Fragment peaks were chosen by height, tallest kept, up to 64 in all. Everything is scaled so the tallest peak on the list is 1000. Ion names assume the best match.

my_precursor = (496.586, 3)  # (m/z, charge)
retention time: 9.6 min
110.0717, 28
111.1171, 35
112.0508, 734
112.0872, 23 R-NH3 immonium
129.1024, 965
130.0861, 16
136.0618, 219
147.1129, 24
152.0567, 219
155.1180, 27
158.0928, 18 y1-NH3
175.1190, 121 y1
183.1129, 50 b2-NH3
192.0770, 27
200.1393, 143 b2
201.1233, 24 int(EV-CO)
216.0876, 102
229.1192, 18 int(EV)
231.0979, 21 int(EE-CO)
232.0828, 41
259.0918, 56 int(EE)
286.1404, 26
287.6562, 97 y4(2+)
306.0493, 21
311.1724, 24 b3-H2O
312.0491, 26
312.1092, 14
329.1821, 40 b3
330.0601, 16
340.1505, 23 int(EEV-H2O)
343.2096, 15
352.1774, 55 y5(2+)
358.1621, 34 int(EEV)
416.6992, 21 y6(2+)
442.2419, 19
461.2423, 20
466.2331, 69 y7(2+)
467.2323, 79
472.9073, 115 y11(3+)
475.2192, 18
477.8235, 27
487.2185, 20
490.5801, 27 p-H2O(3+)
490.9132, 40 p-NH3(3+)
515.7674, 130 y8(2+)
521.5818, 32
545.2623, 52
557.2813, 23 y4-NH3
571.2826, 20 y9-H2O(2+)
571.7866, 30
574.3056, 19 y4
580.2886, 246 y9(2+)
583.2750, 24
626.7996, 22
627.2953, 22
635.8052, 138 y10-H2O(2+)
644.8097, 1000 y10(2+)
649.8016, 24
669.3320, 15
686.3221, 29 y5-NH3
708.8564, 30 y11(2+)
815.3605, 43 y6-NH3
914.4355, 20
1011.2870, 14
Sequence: AKEEVVEENRER
Chance of being right: 99%
Modifications: none; Elemental formula: C60H102N20O24; Theoretical neutral mass: 1486.7376 Da; Protein's organism: Caulobacter vibrioides

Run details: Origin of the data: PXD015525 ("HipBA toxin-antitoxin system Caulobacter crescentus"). In terms of species, the sample is from Caulobacter vibrioides NA1000. The study examines three hipBA toxin-antitoxin modules in Caulobacter crescentus and their role in antibiotic persistence and phosphorylation of aminoacyl-tRNA synthetases. These runs are an initial phosphoproteome of unstressed wild-type NA1000 in exponential growth, analysed as strong cation exchange fractions enriched for phosphopeptides. Conditions of this sample: strain: NA1000; material: cells; genotype: wild type; time: exponential phase; medium: PYE; extract: SCX fraction, IMAC phosphopeptide enrichment. Protease used: trypsin. Spectra from Q Exactive, fragmentation method HCD.